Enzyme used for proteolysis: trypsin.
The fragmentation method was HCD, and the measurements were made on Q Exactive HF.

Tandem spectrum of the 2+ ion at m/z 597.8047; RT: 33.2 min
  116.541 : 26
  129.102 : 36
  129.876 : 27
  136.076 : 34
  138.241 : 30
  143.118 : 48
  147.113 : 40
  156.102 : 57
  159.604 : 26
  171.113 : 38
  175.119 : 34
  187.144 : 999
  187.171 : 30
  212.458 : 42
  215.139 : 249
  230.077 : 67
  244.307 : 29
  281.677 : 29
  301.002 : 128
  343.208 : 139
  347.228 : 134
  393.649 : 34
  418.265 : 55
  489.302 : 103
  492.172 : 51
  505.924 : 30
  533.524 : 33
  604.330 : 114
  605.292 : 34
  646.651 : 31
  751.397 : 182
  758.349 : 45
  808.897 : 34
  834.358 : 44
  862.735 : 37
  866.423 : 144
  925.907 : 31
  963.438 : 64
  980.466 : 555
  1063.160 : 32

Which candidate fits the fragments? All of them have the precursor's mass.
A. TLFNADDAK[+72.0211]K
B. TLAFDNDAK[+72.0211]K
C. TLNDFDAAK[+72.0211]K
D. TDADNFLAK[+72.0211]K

Answer C: TLNDFDAAK[+72.0211]K. Count of matched b and y ions: 5 for A, 5 for B, 9 for C and 3 for D.

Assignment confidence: strong, 90%
Labelled peaks: 147.113 y1; 347.228 y2; 418.265 y3; 489.302 y4; 604.330 y5; 751.397 y6; 866.423 y7; 980.466 y8; 215.139 b2; 129.102 y1-H2O; 963.438 y8-NH3; 187.144 a2; 230.077 internal ND; 492.172 internal NDFD